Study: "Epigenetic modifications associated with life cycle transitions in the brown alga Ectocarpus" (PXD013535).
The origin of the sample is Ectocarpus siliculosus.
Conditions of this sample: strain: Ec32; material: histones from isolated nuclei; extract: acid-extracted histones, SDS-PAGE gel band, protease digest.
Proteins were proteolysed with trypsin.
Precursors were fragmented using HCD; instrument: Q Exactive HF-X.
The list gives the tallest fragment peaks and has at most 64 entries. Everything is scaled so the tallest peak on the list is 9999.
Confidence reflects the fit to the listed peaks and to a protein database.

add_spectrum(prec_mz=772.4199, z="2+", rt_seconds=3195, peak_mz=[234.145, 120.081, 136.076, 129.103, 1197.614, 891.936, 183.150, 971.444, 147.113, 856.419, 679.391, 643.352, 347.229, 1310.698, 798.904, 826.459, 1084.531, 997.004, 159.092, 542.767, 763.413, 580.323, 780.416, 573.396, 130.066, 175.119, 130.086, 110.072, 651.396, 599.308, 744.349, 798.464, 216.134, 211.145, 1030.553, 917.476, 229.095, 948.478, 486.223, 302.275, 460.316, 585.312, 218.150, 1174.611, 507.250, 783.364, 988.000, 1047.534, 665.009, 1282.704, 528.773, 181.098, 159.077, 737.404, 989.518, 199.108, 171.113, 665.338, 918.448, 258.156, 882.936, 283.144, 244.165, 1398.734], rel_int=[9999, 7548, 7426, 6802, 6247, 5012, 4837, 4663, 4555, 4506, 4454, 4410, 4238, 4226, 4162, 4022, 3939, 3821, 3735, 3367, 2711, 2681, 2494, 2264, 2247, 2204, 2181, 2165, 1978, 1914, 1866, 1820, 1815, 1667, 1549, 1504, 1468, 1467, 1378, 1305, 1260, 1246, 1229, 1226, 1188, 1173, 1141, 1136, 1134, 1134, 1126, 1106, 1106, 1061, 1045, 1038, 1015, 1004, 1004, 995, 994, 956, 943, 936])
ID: APSTDREVDLLLSK
Confidence: fairly confident
Theoretical neutral mass: 1542.8253 Da
Matched intensity: 40%
Bonds covered: 6 of 13
From protein: Soluble NSF Attachment Protein (SNAP) Receptor (SNARE) (SNR14, D8LE18)
Protein's organism: Ectocarpus siliculosus
Precursor neutral mass: 1542.825 Da
Peak labels: y1 147.113, y2 234.145, y3 347.229, y4 460.316, y5 573.396, b8 856.419, b9 971.444, b9^2 486.223, b10 1084.531, b10^2 542.767, b11 1197.614, b11^2 599.308, b12 1310.698, y1-H2O 129.103, y1-NH3 130.086, y2-H2O 216.134, a12 1282.704, precursor-H2O^2 763.413